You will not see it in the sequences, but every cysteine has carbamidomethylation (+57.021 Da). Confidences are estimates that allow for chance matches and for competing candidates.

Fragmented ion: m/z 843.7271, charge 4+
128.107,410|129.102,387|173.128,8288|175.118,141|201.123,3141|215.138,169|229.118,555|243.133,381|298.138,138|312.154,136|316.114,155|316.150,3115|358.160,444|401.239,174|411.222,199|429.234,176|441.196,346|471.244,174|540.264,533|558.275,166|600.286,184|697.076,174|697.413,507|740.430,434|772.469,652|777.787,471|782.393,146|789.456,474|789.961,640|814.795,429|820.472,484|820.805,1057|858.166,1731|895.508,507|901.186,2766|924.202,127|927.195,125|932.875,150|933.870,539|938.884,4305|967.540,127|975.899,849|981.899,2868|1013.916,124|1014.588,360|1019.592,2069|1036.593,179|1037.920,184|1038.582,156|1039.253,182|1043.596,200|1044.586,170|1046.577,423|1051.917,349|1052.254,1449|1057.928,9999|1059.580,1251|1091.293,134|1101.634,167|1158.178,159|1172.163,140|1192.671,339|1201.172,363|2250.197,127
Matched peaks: 175.118 y1, 772.469 y7, 1192.671 y10, 789.456 y13(2+), 697.076 y17(3+), 777.787 y19(3+), 820.472 y20(3+), 858.166 y21(3+), 901.186 y22(3+), 938.884 y23(3+), 981.899 y24(3+), 1019.592 y25(3+), 1057.928 y26(3+), 201.123 b2, 316.150 b3, 429.234 b4, 558.275 b5, 1046.577 y9-18, 1036.593 y17-17(2+), 298.138 b3-18, 411.222 b4-18, 540.264 b5-18, 782.393 b7-18, 173.128 a2, 401.239 a4, 215.138 internal-LE-28, 229.118 internal-DL, 243.133 internal-LE, 358.160 internal-DLE, 471.244 internal-DLEL, 789.961 y13(2+)+i, 820.805 y20(3+)+i
Likeliest peptide: TVDLELELQIELLRETKRKYESVLQLGR - probable, 90%
Monoisotopic mass: 3370.8824 Da
Matched intensity: 81%
Cleavages seen: 13 of 27
Protein match: Arfaptin-2 (ARFIP2, P53365)
Taxon: Homo sapiens
Order not fixed by the main ion series: T1-V2, I10-E11, L12-E15, T16-R18, K19-E21, S22-G27

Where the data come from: The sample derives from Homo sapiens. The sample was digested using trypsin. Peptide fragmentation: HCD.